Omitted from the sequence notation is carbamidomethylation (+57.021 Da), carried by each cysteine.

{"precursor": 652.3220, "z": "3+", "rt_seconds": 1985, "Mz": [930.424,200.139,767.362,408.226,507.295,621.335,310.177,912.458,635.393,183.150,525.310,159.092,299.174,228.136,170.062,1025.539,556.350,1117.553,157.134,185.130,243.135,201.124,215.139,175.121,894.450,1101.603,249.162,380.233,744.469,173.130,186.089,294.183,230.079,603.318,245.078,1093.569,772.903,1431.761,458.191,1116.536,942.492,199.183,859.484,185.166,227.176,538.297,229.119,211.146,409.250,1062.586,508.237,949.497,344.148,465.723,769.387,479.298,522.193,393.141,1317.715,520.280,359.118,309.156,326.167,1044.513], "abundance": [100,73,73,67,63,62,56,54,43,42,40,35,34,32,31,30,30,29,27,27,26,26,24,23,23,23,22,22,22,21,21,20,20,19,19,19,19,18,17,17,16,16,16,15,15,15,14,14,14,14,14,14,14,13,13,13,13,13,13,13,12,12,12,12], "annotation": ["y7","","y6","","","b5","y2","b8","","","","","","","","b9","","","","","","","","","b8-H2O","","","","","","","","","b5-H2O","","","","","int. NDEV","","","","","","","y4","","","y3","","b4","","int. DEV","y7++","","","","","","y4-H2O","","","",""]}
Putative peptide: KYESIFSGLYNDEVYK
How sure: 99%
Modified residues: none; Theoretical neutral mass: 1953.9360 Da; Error: +4.2 ppm; Matched intensity: 30%; Cleavages seen: 8 of 15; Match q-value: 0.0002; Precursor neutral mass: 1953.944 Da

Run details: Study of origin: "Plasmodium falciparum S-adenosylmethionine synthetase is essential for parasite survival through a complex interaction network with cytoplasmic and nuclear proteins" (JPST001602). Conditions of this sample: organism: Plasmodium falciparum; strain: NF54; extract: streptavidin pull-down of biotinylated proteins; method: nanoLC-MS/MS Orbitrap Exploris 480 DDA positive mode. Enzyme: trypsin. Ion dissociation was performed by HCD.